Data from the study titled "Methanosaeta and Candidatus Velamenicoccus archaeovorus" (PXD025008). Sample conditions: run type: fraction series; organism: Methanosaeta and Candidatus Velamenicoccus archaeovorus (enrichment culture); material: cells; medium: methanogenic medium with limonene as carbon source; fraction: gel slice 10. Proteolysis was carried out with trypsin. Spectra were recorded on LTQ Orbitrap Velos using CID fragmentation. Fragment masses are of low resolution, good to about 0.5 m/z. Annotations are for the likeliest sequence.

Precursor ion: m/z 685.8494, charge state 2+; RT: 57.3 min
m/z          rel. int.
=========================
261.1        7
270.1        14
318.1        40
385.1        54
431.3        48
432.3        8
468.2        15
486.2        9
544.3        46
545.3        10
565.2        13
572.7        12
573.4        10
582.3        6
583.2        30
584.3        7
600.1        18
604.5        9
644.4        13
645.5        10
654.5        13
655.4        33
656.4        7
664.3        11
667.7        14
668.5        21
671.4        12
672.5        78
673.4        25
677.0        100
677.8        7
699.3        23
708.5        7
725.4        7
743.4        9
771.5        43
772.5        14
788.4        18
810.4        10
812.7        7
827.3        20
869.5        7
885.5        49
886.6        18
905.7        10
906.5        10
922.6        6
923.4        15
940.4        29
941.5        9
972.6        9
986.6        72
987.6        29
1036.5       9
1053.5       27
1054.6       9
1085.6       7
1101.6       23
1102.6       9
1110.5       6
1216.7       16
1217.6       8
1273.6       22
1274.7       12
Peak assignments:
ion	m/z
y3	261.1
y4	318.1
y5	431.3
y6	544.3
y7	672.5
y8	771.5
y9	885.5
y10	986.6
y11	1101.6
y12	1216.7
y13	1273.6
b3	270.1
b4	385.1
b5	486.2
b7	699.3
b8	827.3
b9	940.4
b10	1053.5
b11	1110.5
y7-NH3	655.4
b5-H2O	468.2
b6-H2O	582.3
b6-NH3	583.2
b8-NH3	810.4
b9-H2O	922.6
b9-NH3	923.4
b10-NH3	1036.5
parent-H2O^2	677.0
y5 13C	432.3
y6 13C	545.3
b6-NH3 13C	584.3
y7-NH3 13C	656.4
y7 13C	673.4
y8 13C	772.5
y9 13C	886.6
b9 13C	941.5
y10 13C	987.6
b10 13C	1054.6
y11 13C	1102.6
y12 13C	1217.6
y13 13C	1274.7
Match: PGDDTNVQILGGGK - confident, 99%
Modifications: none | Elemental formula: C57H95N17O22 | Calculated monoisotopic mass: 1369.6838 Da | Precursor mass error: +0.4 ppm | Cleavages seen: 11 of 13 | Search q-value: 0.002 | Specificity: one end was not made by the enzyme